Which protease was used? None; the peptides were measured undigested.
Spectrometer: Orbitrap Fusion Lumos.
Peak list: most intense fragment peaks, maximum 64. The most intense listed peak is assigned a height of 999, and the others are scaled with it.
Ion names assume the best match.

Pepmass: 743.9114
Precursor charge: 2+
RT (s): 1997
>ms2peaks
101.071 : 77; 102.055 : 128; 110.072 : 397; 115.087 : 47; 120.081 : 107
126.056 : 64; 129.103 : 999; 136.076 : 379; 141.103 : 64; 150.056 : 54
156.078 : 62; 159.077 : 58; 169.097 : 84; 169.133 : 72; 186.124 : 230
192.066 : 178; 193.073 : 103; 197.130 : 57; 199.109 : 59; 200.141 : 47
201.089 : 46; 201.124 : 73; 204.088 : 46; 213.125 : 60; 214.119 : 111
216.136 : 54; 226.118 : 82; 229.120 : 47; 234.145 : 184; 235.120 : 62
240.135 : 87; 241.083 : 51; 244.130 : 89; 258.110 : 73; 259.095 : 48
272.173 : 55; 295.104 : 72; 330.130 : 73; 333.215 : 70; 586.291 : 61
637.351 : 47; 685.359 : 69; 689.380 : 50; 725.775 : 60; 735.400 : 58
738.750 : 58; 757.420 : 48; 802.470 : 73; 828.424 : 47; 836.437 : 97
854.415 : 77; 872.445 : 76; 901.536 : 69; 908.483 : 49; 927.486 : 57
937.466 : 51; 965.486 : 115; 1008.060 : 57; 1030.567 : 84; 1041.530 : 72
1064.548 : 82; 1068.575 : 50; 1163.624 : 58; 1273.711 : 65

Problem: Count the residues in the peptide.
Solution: Length: 13 residues.

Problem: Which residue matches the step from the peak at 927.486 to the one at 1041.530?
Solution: The step is 114.044; asparagine (N) has residue mass 114.043 and matches it.

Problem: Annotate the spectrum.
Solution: y2 +SK (234.145), y3 +V (333.215), y6 +ENI (689.380), y7 +I (802.470), y8 +V (901.536), y9 +E (1030.567), y11 +DK (1273.711), y11²⁺ (637.351), b2 +NV (214.119), b5 +DKE (586.291), b6 +V (685.359), b8 +IE (927.486), b9 +N (1041.530), y1-H2O (129.103), y2-H2O (216.136), a2 (186.124), prec-NH3²⁺ (735.400), imm E (102.055)

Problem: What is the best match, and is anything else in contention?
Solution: NVDKEVIENIVSK (prob. 0.99)

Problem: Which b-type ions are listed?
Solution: b2, b5, b6, b8 and b9.

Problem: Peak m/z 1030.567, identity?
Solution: The identity of the m/z 1030.567 peak is y9: the last 9 residues (EVIENIVSK), charge 1+.

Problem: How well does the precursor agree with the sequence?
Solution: The calculated m/z equals 743.9092; accordingly, the error equals +2.9 ppm.

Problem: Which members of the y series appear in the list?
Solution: y2, y3, y6, y7, y8, y9 and y11.